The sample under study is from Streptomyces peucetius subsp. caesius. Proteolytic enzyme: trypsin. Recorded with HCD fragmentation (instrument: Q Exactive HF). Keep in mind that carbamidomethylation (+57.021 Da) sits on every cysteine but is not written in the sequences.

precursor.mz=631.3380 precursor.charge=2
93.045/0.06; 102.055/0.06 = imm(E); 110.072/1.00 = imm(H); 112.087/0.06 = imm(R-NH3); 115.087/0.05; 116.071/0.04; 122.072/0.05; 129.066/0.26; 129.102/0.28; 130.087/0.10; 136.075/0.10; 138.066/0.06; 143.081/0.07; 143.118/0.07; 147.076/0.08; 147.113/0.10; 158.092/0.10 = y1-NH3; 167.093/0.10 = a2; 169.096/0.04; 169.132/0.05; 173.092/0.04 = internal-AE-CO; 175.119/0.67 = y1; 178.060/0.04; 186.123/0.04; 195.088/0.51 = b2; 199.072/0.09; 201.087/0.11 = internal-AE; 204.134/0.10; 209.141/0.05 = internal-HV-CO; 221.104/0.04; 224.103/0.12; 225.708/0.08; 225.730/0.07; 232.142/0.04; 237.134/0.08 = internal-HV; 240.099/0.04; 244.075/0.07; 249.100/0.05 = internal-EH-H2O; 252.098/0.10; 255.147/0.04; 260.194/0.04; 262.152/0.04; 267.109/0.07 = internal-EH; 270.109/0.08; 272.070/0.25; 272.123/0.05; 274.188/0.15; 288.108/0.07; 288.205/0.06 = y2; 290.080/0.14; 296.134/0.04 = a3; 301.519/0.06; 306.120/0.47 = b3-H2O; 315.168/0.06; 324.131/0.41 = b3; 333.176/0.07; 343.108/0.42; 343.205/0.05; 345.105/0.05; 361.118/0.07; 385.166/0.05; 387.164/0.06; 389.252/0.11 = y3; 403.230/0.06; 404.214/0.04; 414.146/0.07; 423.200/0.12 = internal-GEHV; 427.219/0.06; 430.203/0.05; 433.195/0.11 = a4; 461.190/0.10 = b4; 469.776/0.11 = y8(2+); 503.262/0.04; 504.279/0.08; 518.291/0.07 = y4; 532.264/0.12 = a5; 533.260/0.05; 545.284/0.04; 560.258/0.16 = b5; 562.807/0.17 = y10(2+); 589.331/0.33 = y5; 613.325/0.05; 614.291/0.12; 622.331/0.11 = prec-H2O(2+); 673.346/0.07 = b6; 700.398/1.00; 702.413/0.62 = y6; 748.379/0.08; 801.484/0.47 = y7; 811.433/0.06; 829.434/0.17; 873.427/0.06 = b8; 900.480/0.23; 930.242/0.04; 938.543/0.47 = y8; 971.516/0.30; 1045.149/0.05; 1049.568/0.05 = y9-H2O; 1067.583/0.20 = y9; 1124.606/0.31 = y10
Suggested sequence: HGEHVLAETLR, 0.99
Modified residues: none; Calculated monoisotopic mass: 1260.6575 Da; Precursor error: +3.1 ppm; From protein: SDR family oxidoreductase (OGH68_20920, A0ABY6ICU7); Organism: Streptomyces peucetius; Measured neutral mass: 1260.661 Da; Order not shown by the fragments: none